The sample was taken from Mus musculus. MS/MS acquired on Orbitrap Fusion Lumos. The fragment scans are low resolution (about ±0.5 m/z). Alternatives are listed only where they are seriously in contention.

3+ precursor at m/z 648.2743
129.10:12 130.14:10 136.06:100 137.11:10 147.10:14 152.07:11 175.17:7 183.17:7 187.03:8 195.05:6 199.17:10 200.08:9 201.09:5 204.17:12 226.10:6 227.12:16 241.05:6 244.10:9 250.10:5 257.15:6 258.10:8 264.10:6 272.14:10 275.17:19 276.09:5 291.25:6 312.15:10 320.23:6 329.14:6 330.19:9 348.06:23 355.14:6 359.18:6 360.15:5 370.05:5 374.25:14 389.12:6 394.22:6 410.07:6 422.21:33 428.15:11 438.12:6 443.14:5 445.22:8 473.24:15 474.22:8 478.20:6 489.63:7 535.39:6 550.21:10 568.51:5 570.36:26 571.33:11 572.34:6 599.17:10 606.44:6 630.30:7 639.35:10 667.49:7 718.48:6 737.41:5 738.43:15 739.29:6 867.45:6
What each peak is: {"y1": 147.10, "y4": 473.24, "y5": 570.36, "y6": 737.41, "b3": 329.14, "b4": 443.14, "b5": 606.44, "y1-H2O": 129.10, "y6-H3PO4": 639.35, "y6-H3PO4++": 320.23, "y7-H3PO4": 738.43, "y8-H3PO4": 867.45, "b3-NH3": 312.15, "Y immonium": 136.06, "y5 iso1": 571.33, "y7-H3PO4 iso1": 739.29}
Sequence: AQENYEGGEEVS[+79.9663]PPQTK
Chance of being right: 99%
Runners-up: -
Elemental formula: C78H120N21O35P
Calculated mass: 1941.7993 Da
Backbone bonds with an ion: 7 of 16
Protein's organism: Mus musculus